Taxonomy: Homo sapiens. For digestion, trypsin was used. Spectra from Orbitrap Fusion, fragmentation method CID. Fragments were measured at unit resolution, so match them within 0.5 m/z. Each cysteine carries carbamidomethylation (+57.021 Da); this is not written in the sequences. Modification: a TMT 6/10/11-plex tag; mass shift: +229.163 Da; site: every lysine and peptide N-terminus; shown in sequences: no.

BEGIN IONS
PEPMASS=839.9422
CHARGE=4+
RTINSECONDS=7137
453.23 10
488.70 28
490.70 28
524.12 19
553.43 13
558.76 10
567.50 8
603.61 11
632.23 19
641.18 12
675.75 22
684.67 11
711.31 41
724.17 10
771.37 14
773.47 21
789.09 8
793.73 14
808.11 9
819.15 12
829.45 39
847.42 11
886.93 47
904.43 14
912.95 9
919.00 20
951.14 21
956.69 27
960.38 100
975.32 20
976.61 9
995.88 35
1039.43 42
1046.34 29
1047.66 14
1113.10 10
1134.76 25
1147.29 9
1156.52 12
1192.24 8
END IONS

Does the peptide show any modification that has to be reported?
Yes, the peptide carries oxidation on M10.

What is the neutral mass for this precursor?
It is 3355.740 Da, since (m/z − 1.00728) × 4 gives that value.

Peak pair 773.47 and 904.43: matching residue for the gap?
Observed difference: 130.96. Matching residue: methionine (M). Residue mass: 131.04.

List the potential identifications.
QSTQVMAASM[Oxidation]SAFDPLKNQDEINK
Conf.: strong
Lower-ranked matches: nothing close

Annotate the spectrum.
567.50: b9 2+; 773.47: b5; 793.73: b13 2+; 829.45: y10 2+ or y5-H2O; 847.42: y5; 886.93: y11 2+; 904.43: b6; 960.38: y12 2+; 975.32: b7 or y6; 995.88: y13 2+; 1039.43: y14 2+; 1046.34: b8; 1134.76: b17 2+; 1156.52: y16 2+

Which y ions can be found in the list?
y5, y11, y12, y13, y14 and y16.

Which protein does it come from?
Protein TFG (TFG, Q92734), residues 156 to 179.

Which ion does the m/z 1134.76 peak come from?
mz=1134.76; ion=b17 2+; description=the first 17 residues (QSTQVMAASMSAFDPLK), charge 2+